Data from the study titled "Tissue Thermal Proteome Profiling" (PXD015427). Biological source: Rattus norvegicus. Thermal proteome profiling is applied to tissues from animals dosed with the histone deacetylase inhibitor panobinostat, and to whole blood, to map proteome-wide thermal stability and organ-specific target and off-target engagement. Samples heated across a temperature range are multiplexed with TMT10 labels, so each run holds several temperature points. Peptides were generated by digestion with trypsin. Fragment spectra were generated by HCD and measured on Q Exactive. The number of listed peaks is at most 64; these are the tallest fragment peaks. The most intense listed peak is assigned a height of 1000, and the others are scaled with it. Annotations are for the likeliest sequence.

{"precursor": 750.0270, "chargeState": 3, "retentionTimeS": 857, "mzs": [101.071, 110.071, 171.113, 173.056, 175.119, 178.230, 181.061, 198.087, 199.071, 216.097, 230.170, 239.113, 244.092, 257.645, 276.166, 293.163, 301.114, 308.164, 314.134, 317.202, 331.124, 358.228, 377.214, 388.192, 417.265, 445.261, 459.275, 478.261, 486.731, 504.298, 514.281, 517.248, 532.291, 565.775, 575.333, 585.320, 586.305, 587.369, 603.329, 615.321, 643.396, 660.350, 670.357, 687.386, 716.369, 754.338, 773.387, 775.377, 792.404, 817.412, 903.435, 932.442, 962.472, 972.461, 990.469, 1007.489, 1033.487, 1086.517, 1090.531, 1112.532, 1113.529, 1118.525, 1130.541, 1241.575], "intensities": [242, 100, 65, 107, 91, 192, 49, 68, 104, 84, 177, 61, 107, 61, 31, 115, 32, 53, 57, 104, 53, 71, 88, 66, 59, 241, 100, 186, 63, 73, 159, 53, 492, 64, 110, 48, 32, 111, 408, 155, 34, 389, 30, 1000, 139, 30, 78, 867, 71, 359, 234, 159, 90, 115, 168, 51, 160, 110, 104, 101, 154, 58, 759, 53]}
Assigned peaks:
101.071 → immonium Q
110.071 → immonium H
173.056 → internal GD
175.119 → y1
198.087 → internal QS-H2O
216.097 → internal QS
230.170 → intact tag
239.113 → internal TH
244.092 → internal DQ
276.166 → y2
301.114 → internal GDQ
308.164 → y5++
314.134 → internal PTD
317.202 → b1
331.124 → internal DQS
377.214 → y3
417.265 → a2
445.261 → b2
478.261 → y4
504.298 → a3
514.281 → b3-H2O
517.248 → y9++
532.291 → b3
565.775 → y10++
575.333 → a4
585.320 → b4-H2O
586.305 → b4-NH3
603.329 → b4
615.321 → y5
660.350 → b5
716.369 → y6
775.377 → b6
817.412 → y7
903.435 → b7
932.442 → y8
962.472 → a8
972.461 → b8-H2O
990.469 → b8
1033.487 → y9
1090.531 → a9
1112.532 → y10-H2O
1118.525 → b9
1130.541 → y10
1241.575 → y11-NH3
Possible sequences:
  [TMT6plex]-SQSAGDQSQPTDTTHTTTR (99%)
Molecular formula: C86[13C]4H147N28[15N]O38
Error: +1.1 ppm
Intensity explained: 74%
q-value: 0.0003
Source protein: DnaJ (Hsp40) homolog, subfamily B, member 12 (Dnajb12, Q5FVC4)
Location: 54-72
Species: Rattus norvegicus